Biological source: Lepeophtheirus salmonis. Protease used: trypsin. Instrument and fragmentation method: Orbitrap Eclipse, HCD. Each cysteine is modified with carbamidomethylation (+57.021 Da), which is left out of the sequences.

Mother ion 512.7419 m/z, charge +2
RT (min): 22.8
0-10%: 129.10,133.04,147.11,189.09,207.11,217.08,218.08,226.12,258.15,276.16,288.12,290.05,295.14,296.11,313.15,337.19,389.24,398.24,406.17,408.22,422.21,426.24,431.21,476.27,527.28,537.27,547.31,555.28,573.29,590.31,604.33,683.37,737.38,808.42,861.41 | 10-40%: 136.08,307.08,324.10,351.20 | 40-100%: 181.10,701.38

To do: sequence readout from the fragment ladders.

The precursor sits at m/z 512.7419 with charge 2+, so the neutral mass is 1023.469 Da.

From a start of water plus a proton (19.018), the y ions read from the C-terminal end:
y1 147.11: +128.09 = K
y2 276.16: +129.05 = E
y3 389.24: +113.08 = L/I
y4 476.27: +87.03 = S
y5 547.31: +71.04 = A
y6 604.33: +57.02 = G
y7 701.38: +97.05 = P
y8 861.41: +160.03 = C(+57.02)
Whole peptide (MH+) minus the last y ion: 163.07 = Y

The spectrum matches YCPGASLEK, whose calculated mass is 1023.470 Da. Note that the steps do not separate L from I.

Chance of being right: 99%
Fragment assignments: y1-H2O (129.10); imm C(cam) (133.04); imm Y (136.08); y1 (147.11); internal-PGA (226.12); y2-H2O (258.15); y2 (276.16); a2 (296.11); internal-PGAS (313.15); b2 (324.10); y7 2+ (351.20); y3 (389.24); y8-H2O 2+ (422.21); internal-PGASL (426.24); y8 2+ (431.21); y4 (476.27); y5 (547.31); internal-PGASLE (555.28); y6 (604.33); y7-H2O (683.37); y7 (701.38); y8 (861.41)